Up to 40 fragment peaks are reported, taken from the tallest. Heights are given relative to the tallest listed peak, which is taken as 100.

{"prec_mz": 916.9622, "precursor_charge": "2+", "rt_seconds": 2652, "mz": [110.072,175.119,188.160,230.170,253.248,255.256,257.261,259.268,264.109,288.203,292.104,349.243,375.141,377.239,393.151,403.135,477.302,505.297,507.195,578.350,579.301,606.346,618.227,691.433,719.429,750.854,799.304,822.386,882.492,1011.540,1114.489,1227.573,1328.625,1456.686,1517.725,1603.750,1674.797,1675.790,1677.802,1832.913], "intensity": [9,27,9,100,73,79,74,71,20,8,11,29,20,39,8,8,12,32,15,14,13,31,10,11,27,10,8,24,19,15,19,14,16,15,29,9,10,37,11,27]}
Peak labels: imm(H) at 110.072 | y1 at 175.119 | cleaved tag at 230.170 | y2 at 288.203 | internal-N[-17.0265]GH at 292.104 | a1 at 349.243 | b1 at 377.239 | a2 at 477.302 | b2 at 505.297 | a3 at 578.350 | y5 at 579.301 | b3 at 606.346 | a4 at 691.433 | b4 at 719.429 | y7 at 822.386 | b5 at 882.492 | b6 at 1011.540 | y9 at 1114.489 | y10 at 1227.573 | y11 at 1328.625 | y12 at 1456.686 | precursor at 1832.913
Assignment: [+229.1629]-FQTLYENEN[-17.0265]GHIR
Reliability: 55%
Other candidates: [+229.1629]-FQTLYEN[-17.0265]ENGHIR, 15%; another sequence or form, 30%
Too few site-determining ions to place the modification firmly.
Neutral mass: 1831.910 Da

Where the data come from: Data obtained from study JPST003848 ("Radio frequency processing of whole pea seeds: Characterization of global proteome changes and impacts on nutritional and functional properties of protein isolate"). Source organism: Lathyrus oleraceus subsp. oleraceus. Conditions of this sample: material: seed protein isolate. The enzyme used for digestion was trypsin. Note that the instrument was Q Exactive.